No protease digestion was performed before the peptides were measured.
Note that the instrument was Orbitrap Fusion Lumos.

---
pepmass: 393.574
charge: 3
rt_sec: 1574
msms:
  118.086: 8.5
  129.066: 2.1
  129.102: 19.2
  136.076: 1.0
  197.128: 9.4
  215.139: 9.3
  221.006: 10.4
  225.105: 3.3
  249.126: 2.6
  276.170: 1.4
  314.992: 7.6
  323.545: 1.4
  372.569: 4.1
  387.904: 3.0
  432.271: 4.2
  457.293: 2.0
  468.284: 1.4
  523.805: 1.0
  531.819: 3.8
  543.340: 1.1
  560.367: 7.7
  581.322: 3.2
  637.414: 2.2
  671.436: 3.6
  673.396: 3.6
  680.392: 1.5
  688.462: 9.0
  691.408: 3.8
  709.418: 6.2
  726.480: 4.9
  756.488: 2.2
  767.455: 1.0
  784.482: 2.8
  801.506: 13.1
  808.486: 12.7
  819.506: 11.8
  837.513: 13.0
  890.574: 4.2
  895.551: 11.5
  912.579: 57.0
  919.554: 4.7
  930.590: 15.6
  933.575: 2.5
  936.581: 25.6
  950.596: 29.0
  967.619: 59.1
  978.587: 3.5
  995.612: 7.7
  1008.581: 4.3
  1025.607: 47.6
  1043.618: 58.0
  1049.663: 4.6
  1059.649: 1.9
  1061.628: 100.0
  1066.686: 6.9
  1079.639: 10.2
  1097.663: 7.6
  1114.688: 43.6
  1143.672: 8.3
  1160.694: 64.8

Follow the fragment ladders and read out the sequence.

At charge 3+, a precursor m/z of 393.574 gives a neutral mass of 1177.700 Da.

y series | from C-terminus | start H2O + H+ (19.018):
y1 118.086: +99.068 = V
y2 249.126: +131.040 = M
y(n) 680.392: +431.266 = a stretch that the mass alone does not identify
y(n) 808.486: +128.094 = K
y(n) 936.581: +128.095 = K
y(n) 1049.663: +113.082 = L/I
From the final y ion to the whole peptide (MH+): 129.04 = E

b ions read from the N-terminal end; the starting point is a proton (1.007):
b(n) 930.590: +929.583 = a stretch that the mass alone does not identify
b(n) 1061.628: +131.038 = M
Between the last b ion and the whole peptide (MH+ - H2O): 99.07 = V

Combined: ELKK<gap 431.266>MV. These steps give only the mass of each gap. I and L are not distinguished.

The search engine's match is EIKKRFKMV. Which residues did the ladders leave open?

- RFK: calculated 431.264, observed 431.266
The whole peptide comes to 1177.701 Da, against 1177.700 measured.

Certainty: 99%
Annotated peaks:
1061.628,b_8
1043.618,b_8-H2O
912.579,b_7-H2O
936.581,y_7
930.590,b_7
808.486,y_6
215.139,a_2
118.086,y_1
560.367,KKRF internal
919.554,y_7-NH3
1049.663,y_8
432.271,KRF internal
784.482,b_6-H2O
249.126,y_2
637.414,b_5-H2O
680.392,y_5